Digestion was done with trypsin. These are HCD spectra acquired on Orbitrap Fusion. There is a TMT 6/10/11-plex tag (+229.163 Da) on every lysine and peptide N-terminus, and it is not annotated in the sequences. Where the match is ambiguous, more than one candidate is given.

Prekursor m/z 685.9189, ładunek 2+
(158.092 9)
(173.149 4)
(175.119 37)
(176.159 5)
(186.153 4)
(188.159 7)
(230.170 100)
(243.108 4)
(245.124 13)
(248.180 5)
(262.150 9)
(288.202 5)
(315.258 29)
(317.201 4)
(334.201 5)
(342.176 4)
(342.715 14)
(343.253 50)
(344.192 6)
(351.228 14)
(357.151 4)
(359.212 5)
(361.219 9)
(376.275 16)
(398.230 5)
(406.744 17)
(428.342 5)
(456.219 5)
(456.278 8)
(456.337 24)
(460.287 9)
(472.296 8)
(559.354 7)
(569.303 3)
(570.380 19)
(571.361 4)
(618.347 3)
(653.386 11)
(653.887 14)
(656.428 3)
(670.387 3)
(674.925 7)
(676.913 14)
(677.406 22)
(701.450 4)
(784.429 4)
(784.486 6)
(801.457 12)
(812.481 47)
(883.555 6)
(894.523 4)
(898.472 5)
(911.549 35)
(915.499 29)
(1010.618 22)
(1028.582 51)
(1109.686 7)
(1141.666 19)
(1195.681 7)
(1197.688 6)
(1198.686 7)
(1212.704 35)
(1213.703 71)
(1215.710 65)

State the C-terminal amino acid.
The residue is arginine (R).

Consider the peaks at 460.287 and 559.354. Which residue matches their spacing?
The residue mass of valine (V) is 99.068, which matches the gap of 99.067.

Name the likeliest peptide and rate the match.
- LLNNQVVVSR, near certain

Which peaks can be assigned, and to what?
230.170 tag ion, 1028.582 y9, 343.253 b1, 812.481 b5, 175.119 y1, 911.549 b6, 915.499 y8, 315.258 a1, 456.337 b2, 677.406 parent-NH3++, 1010.618 b7, 570.380 b3, 676.913 parent-H2O++, 245.124 y2-NH3, 801.457 y7, 262.150 y2, 361.219 y3, 158.092 y1-NH3, 460.287 y4, 1109.686 b8, 559.354 y5, 784.486 a5, 883.555 a6, 344.192 y3-NH3, 456.219 int. NNQV, 898.472 y8-NH3, 428.342 a2, 243.108 int. NQ, 357.151 int. NNQ, 894.523 b6-NH3, 784.429 y7-NH3, 342.176 int. LNN, 670.387 y6-NH3

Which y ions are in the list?
y1, y2, y3, y4, y5, y7, y8 and y9.

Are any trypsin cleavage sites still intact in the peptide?
No missed sites.